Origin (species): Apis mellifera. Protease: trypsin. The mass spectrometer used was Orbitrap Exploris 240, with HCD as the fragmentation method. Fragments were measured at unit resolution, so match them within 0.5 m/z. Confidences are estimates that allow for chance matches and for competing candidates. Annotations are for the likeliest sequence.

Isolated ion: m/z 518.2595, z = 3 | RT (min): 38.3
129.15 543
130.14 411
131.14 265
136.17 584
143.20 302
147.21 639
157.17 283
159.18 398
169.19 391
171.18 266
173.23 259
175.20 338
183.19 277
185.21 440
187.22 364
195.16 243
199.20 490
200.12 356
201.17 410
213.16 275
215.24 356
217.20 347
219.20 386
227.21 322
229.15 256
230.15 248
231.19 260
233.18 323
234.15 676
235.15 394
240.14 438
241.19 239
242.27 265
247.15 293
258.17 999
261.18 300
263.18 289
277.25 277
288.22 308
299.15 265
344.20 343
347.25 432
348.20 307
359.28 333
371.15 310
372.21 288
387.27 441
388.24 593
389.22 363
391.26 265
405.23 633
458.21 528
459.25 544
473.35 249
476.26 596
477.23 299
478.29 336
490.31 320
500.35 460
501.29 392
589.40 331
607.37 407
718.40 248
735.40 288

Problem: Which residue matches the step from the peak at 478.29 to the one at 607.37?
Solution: Taking the difference yields 129.08, in agreement with glutamate (E), residue mass 129.04.

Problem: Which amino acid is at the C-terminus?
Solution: K = lysine.

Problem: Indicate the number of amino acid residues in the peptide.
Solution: It has 14 residues.

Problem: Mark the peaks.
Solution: y(1) +K = 147.21; y(2) +S = 234.15; y(3) +L = 347.25; y(4) +M = 478.29; y(5) +E = 607.37; y(6) +Q = 735.40; b(2) +QE = 258.17; b(3) +F = 405.23; b(4) +A = 476.26; b(5) +I = 589.40; y(1)-H2O = 129.15; y(6)-NH3 = 718.40

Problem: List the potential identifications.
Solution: QEFAIASAQEMLSK (almost certain, 99%)

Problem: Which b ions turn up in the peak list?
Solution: b2, b3, b4 and b5.